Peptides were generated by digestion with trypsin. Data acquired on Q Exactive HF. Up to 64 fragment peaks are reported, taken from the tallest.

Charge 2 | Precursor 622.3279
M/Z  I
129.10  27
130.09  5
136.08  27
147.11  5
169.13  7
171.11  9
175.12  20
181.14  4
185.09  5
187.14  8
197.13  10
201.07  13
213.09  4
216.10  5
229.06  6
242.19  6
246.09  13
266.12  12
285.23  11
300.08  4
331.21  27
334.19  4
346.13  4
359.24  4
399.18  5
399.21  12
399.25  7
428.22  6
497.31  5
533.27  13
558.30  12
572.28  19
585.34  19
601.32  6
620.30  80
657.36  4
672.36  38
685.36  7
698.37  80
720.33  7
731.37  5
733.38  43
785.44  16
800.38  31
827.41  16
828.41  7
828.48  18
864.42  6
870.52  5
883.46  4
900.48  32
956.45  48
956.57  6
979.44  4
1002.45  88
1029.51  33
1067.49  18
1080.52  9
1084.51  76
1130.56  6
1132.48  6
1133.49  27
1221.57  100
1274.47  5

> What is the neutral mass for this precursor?
1242.641 Da, i.e. (m/z − 1.00728) × 2.

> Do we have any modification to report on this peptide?
No, there is none to report.

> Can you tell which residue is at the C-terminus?
Arginine, R.

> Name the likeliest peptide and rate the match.
LTEDISPEALR
Match confidence: 99%
Not ruled out: none

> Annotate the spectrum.
y1 at 175.12, y3 at 359.24, y5 at 585.34, y6 at 672.36, y7 at 785.44, y8 at 900.48, y9 at 1029.51, y10 at 1130.56, b9 at 956.45, y8-NH3 at 883.46, b2-H2O at 197.13, a2 at 187.14, internal-TED at 346.13

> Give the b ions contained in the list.
b9.

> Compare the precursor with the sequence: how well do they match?
Calculation gives m/z 622.3301, hence an error of -3.5 ppm.

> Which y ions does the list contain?
y1, y3, y5, y6, y7, y8, y9 and y10.

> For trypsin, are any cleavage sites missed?
No, none.